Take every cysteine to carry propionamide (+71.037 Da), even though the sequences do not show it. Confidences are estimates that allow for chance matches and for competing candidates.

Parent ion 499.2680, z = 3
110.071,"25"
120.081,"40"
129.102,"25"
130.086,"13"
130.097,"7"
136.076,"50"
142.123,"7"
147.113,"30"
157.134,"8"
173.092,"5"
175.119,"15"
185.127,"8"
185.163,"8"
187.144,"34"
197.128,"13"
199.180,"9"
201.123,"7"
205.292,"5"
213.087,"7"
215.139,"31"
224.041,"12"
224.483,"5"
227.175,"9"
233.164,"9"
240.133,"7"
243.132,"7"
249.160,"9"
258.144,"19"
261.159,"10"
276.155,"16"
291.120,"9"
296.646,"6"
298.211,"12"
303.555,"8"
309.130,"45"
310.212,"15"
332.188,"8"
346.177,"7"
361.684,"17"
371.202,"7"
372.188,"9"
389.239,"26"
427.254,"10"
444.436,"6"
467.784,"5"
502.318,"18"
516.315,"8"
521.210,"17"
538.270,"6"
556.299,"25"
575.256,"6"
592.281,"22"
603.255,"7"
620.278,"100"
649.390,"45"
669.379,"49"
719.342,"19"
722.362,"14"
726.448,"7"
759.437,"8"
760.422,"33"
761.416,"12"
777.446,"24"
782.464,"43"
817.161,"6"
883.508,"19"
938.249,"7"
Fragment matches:
* 110.071 = imm H
* 120.081 = imm F
* 129.102 = y1-H2O+
* 130.086 = y1-NH3+
* 147.113 = y1+
* 199.180 = internal LL-CO
* 213.087 = internal PD
* 215.139 = internal LE-CO
* 227.175 = internal LL
* 233.164 = internal FL-CO
* 243.132 = internal LE
* 258.144 = y2-H2O+
* 261.159 = internal FL
* 276.155 = y2+
* 291.120 = b3-H2O+
* 309.130 = b3+
* 389.239 = y3+
* 502.318 = y4+
* 521.210 = b5+
* 592.281 = a6+
* 603.255 = b6-NH3+
* 620.278 = b6+
* 649.390 = y5+
* 719.342 = b7+
* 759.437 = y6-H2O+
* 760.422 = y6-NH3+
* 777.446 = y6+
Proposed sequence: NGHPDVVQFLLEK
Confidence: very strong
PTMs: none | Monoisotopic mass: 1494.7831 Da | Backbone bonds with an ion: 9 of 12 | Protein's organism: Bos taurus | Residues the ladder does not order: N1-H3, P4-D5

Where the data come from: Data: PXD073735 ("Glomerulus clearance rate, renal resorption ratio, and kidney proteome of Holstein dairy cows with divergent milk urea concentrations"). The material is from Bos taurus. enzyme=trypsin. Acquisition instrument: Q Exactive HF.